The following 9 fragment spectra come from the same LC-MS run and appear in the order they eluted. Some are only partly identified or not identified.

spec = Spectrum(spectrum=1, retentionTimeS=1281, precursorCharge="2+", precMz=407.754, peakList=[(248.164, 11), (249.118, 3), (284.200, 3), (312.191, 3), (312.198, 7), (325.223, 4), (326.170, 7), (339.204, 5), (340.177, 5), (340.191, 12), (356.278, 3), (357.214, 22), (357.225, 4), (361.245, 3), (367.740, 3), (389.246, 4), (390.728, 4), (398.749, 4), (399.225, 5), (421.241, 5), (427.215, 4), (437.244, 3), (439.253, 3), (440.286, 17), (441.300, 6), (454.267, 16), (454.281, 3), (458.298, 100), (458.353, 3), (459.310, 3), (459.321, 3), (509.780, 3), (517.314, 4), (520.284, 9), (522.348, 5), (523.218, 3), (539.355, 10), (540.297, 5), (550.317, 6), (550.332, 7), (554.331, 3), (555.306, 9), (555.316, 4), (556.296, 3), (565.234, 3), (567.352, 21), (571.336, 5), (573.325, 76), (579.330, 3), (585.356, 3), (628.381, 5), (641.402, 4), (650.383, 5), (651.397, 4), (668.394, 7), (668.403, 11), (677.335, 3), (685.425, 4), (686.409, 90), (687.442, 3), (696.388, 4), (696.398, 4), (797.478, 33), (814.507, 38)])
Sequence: unknown

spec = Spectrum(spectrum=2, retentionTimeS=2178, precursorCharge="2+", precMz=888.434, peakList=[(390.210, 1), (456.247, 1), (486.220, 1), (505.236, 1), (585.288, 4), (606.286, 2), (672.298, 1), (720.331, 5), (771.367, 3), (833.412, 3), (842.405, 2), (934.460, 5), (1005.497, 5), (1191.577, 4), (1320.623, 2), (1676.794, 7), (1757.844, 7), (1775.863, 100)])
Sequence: unassigned

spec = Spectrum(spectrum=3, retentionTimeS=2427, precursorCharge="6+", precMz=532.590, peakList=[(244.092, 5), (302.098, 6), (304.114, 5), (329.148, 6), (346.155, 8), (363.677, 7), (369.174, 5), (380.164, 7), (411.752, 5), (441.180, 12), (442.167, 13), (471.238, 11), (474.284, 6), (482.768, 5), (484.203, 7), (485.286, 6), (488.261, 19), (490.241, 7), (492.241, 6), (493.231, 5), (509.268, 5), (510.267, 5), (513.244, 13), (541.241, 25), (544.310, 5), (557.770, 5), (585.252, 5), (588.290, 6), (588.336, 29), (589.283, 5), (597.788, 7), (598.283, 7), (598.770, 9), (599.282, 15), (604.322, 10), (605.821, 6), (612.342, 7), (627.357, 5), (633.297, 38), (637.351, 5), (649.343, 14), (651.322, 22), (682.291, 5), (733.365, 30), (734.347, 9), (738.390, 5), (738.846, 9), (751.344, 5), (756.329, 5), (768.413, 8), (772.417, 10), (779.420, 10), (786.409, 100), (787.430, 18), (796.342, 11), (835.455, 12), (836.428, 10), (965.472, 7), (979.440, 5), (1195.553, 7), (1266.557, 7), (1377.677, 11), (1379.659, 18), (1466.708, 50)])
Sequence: none found

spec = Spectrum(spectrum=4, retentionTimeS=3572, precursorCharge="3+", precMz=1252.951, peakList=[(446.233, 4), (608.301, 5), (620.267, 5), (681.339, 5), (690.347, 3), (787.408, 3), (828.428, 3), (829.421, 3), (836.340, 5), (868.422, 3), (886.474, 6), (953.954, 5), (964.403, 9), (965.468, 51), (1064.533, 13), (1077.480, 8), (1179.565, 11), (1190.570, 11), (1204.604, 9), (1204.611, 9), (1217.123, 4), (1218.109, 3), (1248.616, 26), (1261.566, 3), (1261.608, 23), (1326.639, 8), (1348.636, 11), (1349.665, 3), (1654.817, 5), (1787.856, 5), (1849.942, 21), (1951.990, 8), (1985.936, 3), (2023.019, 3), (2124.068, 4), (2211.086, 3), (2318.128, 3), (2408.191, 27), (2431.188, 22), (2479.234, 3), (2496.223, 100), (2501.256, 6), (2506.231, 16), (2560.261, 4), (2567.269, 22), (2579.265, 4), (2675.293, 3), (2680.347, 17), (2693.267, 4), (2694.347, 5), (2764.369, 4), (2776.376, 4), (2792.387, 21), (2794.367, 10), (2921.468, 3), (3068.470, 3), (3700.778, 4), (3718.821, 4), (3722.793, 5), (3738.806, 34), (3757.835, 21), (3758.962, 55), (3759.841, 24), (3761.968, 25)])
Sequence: no peptide assigned
A peptide near this m/z would explain some peaks: NGTFEASEQILASPTSTATPVTNLFDVPSTAYNGVR, charge 3, m/z 1252.62; its peaks: b6 620.267, b8 836.340, b9 964.403, b10 1077.480, b11 1190.570, b12 1261.608, b13 1348.636, y17 1849.942, b23 2318.128, b24 2431.188

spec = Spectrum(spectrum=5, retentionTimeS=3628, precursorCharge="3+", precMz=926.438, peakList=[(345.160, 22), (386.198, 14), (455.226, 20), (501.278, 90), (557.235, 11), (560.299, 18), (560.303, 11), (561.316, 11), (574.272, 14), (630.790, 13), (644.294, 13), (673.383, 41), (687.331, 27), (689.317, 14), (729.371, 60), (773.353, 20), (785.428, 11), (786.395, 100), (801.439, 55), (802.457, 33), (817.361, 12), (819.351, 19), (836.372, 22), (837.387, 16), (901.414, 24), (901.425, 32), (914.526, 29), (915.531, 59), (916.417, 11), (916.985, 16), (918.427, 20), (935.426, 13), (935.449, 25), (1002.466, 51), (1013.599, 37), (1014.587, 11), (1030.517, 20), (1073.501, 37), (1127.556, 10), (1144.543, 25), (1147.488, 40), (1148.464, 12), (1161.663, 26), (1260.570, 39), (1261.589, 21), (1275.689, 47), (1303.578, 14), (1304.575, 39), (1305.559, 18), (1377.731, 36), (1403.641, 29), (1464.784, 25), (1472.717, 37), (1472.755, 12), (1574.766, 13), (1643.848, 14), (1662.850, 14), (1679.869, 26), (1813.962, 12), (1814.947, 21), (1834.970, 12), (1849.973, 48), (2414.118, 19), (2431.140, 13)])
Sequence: unassigned
A peptide near this m/z would explain some peaks: NMVTGAAQMDGAILVC(+57.02)AATDGPMPQTR, charge 3, m/z 926.10; its peaks: b3 345.160, y4 501.278, y6 729.371, y7 786.395, y8 901.414, y9 1002.466, y10 1073.501, y11 1144.543, b12 1147.488, b13 1260.570, y12 1304.575, y13 1403.641, b15 1472.717

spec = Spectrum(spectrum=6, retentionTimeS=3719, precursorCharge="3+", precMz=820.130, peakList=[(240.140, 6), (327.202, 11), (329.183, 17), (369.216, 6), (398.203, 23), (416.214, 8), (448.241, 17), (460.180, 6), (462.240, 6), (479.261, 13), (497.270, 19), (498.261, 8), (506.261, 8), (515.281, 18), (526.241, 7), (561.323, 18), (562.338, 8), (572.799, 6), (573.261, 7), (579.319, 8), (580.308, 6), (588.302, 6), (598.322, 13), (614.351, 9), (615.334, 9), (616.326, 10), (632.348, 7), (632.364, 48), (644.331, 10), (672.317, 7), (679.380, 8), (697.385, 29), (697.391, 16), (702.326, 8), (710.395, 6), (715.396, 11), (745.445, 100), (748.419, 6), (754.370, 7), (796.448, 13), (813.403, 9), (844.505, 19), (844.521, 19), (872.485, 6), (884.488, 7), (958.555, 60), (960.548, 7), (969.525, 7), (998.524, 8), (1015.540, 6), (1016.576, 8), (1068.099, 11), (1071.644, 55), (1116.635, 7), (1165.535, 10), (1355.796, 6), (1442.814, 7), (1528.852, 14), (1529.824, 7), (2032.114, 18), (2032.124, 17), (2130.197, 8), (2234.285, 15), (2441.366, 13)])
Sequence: no reliable match
A peptide near this m/z would explain some peaks: SIQSVTVVNSSGGGILNVLALTAEK, charge 3, m/z 819.80; its peaks: b3 329.183, b4 416.214, y4 448.241, b5 515.281, y5 561.323, b6 616.326, y6 632.364, b7 715.396, y7 745.445, y9 958.555, b10 1015.540, y10 1071.644, y14 1355.796, y15 1442.814

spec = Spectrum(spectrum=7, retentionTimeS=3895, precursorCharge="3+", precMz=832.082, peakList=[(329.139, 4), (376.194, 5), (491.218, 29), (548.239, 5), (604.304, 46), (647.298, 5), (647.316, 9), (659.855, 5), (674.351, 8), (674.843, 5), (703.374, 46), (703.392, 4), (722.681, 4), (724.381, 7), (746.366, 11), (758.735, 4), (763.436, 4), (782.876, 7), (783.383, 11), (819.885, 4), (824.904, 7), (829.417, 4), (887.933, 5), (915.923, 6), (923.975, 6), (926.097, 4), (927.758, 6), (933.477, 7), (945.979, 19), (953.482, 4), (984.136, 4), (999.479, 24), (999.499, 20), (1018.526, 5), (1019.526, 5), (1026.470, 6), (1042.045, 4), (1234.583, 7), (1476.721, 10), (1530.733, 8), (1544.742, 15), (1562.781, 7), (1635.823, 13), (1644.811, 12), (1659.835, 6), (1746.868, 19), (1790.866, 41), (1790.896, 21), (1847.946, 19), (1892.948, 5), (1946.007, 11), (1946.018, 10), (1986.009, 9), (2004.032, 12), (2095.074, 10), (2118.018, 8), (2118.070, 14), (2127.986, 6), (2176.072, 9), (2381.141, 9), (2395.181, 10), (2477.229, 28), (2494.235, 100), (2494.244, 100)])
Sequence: not identified

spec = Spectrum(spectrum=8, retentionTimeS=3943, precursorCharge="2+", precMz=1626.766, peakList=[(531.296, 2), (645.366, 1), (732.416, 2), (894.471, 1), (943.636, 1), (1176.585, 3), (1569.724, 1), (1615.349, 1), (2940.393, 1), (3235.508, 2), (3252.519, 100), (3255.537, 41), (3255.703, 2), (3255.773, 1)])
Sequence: unidentified

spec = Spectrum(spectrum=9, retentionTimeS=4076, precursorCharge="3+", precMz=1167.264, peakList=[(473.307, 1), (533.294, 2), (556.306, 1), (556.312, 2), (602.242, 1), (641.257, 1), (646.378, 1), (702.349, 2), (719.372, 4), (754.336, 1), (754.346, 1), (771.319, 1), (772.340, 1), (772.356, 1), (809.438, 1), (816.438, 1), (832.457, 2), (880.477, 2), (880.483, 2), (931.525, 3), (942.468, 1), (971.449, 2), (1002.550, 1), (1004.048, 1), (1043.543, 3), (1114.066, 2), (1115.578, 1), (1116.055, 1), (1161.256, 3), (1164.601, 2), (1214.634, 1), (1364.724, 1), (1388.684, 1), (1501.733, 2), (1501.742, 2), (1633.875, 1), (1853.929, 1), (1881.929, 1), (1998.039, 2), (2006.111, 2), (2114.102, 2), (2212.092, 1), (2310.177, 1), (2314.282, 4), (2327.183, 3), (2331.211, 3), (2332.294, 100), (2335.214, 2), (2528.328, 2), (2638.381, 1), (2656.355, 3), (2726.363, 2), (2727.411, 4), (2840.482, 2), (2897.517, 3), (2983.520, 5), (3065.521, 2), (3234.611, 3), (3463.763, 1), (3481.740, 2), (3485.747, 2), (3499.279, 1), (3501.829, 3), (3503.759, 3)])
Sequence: not identified
A peptide near this m/z would explain some peaks: TYSYSGLAQTVVDGKNTLVLDTEYAYIALSDK, charge 3, m/z 1166.93; its peaks: y5 533.294, b5 602.242, y6 646.378, b7 772.356, y7 809.438, y8 880.477, b9 971.449, y9 1043.543, y13 1501.742, y19 2114.102, b22 2327.183, y23 2528.328, y24 2656.355, y25 2727.411, y26 2840.482, y27 2897.517

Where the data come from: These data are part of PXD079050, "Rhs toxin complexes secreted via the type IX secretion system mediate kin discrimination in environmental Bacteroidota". Origin (species): Chryseobacterium nematophagum. Sample details: material: culture supernatant (secreted proteins); genotype: wild type; time: overnight culture; extract: TCA precipitation. Digestion: trypsin. Tandem mass spectra were obtained on timsTOF HT.